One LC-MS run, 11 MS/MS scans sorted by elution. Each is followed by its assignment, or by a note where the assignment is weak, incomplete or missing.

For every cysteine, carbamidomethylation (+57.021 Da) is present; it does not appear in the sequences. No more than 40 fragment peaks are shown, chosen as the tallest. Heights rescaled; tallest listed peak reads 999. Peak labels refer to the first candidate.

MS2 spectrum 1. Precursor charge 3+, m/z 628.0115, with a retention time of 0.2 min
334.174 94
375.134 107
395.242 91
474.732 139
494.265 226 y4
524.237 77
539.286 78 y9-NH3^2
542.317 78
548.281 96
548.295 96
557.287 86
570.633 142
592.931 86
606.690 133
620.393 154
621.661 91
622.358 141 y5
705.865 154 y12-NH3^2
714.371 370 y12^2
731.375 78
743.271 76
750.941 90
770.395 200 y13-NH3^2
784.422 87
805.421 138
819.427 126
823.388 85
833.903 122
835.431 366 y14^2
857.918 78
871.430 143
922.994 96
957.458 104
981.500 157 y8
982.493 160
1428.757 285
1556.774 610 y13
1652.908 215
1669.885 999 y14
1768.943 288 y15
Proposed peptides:
* IVIEYGIITEEKFAEK (probable, 90%)
Backbone bonds with an ion: 7 of 15
Protein match: Chaperone protein HtpG (htpG, A0A3M7TIL3)
Protein's organism: Chryseobacterium nematophagum
Observed mass: 1881.013 Da

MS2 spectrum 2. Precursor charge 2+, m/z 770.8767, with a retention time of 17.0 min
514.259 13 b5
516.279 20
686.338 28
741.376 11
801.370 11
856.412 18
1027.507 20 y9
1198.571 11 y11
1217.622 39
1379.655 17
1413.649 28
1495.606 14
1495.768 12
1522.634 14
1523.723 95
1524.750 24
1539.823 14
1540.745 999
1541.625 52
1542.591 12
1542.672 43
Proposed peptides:
* TQIGNPEGEEKPNK (possible, 60%)
* other (possible, 40%)
Observed mass: 1539.739 Da

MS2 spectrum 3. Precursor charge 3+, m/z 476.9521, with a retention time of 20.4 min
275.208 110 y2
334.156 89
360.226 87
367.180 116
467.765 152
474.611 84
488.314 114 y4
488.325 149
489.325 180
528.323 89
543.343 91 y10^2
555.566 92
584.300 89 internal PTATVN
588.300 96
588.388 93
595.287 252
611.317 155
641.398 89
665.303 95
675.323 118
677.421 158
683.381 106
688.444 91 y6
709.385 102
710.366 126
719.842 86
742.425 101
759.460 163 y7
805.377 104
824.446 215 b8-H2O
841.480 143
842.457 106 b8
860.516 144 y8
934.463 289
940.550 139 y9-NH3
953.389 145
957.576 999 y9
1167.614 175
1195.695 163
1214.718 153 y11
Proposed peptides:
* TLEKPTATVNVKK (confident, 99%)
Backbone bonds with an ion: 9 of 12
Protein match: PorT family protein (D1632_14215, A0A3M7L945)
Protein's organism: Chryseobacterium nematophagum
Observed mass: 1427.834 Da

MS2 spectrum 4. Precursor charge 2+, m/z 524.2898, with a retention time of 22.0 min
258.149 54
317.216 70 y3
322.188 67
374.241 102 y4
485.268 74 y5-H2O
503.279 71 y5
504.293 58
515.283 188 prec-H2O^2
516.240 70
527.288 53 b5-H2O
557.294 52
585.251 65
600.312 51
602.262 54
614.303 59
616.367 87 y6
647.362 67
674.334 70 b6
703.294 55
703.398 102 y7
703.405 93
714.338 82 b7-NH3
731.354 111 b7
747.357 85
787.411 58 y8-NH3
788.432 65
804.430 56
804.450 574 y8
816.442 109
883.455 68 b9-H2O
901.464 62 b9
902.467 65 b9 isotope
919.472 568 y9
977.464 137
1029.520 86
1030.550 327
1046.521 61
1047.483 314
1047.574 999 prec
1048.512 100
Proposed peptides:
* KDTSLEGLGK (confident, 99%)
Backbone bonds with an ion: 8 of 9
Observed mass: 1046.565 Da

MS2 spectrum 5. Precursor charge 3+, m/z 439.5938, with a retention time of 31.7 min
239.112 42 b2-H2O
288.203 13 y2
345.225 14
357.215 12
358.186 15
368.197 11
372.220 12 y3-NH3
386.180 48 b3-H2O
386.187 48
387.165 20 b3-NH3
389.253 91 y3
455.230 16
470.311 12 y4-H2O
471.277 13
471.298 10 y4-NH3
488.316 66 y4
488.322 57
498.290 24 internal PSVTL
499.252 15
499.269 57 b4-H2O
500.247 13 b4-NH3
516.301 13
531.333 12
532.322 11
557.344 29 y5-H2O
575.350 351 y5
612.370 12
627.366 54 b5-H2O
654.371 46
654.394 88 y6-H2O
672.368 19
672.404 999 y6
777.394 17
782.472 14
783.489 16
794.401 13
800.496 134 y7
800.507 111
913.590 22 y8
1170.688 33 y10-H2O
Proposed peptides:
* QQFIKPSVTLR (confident, 99%)
Backbone bonds with an ion: 7 of 10
Protein match: Small ribosomal subunit protein bS21 (rpsU, A0A3M7L5Q2)
Protein's organism: Chryseobacterium nematophagum
Observed mass: 1315.760 Da

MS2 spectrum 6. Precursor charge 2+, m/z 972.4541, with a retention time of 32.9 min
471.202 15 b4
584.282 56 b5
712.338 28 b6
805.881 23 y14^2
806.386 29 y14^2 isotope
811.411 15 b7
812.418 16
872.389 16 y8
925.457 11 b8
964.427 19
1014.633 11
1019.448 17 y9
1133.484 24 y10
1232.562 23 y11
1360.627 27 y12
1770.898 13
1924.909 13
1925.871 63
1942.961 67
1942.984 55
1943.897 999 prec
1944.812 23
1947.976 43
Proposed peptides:
* GFEHLQVNFGCTGGQHR (probable, 90%)
Backbone bonds with an ion: 7 of 16
Observed mass: 1942.894 Da

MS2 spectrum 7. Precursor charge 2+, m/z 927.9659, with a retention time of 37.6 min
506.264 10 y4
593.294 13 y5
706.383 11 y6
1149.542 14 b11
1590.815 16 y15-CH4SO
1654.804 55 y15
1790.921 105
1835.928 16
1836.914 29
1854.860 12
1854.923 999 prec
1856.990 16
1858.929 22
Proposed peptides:
* TVM(+15.99)ATTDKGLDISLMDK (probable, 90%)
Backbone bonds with an ion: 4 of 16
Protein match: M13 family peptidase (D1632_14295, A0A3M7L7M8)
Protein's organism: Chryseobacterium nematophagum
Observed mass: 1853.917 Da

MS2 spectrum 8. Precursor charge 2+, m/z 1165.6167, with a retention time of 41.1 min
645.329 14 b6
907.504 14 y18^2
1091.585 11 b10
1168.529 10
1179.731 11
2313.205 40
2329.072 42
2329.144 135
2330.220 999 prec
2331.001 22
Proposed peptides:
* NSLSDKVAYLGPPGSFTHLAAGK (possible, 60%)
* other (possible, 40%)
Observed mass: 2329.219 Da

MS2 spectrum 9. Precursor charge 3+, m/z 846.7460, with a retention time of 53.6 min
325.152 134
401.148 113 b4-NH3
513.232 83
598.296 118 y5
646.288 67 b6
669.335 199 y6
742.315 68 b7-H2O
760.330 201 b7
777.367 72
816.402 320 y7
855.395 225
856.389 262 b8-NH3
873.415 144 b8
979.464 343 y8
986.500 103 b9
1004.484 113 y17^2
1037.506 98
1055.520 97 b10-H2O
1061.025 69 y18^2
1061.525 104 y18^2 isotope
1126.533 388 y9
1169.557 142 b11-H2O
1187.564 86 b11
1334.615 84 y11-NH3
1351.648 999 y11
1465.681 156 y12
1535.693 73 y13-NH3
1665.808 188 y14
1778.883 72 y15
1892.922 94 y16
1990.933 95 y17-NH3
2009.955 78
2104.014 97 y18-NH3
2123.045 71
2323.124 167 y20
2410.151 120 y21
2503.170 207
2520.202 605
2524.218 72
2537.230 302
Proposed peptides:
* QSAMLDNLLSNPQFYFANEHAK (confident, 99%)
Backbone bonds with an ion: 15 of 21
Observed mass: 2537.216 Da

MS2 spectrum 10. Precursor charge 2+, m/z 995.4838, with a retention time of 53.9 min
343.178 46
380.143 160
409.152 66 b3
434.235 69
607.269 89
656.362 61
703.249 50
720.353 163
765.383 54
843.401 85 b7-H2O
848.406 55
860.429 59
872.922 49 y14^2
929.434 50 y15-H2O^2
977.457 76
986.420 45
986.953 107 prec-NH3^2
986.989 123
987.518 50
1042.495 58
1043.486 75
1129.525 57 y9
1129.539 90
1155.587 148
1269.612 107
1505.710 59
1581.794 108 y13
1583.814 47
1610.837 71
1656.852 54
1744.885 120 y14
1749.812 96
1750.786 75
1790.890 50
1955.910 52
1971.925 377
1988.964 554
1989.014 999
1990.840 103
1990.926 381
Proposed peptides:
* NMYPLEIPEQNGFFYK (possible, 60%)
* other (possible, 40%)
Observed mass: 1988.953 Da
Likely interfering peptide: TDYVQLNLNYQQQFSK/2 at m/z 994.98, with 380.14 = b3 | 607.27 = b5 | 720.35 = b6 | 765.38 = y6 | 1042.50 = y8 | 1269.61 = y10

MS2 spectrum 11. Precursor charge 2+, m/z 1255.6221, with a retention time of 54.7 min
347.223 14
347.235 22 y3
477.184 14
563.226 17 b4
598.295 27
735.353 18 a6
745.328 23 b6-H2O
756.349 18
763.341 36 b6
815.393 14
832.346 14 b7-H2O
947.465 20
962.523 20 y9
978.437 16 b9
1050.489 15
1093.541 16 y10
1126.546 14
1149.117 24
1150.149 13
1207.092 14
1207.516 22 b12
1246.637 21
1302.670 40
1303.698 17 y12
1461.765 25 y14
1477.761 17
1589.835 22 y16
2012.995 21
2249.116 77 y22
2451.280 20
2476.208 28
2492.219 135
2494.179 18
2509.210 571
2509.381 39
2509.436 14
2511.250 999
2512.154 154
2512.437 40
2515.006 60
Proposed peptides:
* FNDWSISAGAGTPLMQSADLTSIK (probable, 90%)
Backbone bonds with an ion: 10 of 23
Observed mass: 2509.230 Da

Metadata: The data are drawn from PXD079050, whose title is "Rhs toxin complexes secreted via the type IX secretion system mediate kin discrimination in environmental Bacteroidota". The sample comes from Chryseobacterium nematophagum. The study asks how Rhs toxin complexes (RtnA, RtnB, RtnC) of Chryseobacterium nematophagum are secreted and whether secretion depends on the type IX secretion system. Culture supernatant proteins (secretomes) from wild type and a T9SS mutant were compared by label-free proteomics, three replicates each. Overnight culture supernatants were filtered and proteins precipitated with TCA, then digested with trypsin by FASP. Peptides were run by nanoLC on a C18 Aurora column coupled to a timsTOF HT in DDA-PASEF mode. The sample: material: culture supernatant (secreted proteins); time: overnight culture; extract: TCA precipitation. Protease for the digest: trypsin. Acquisition was done on timsTOF HT.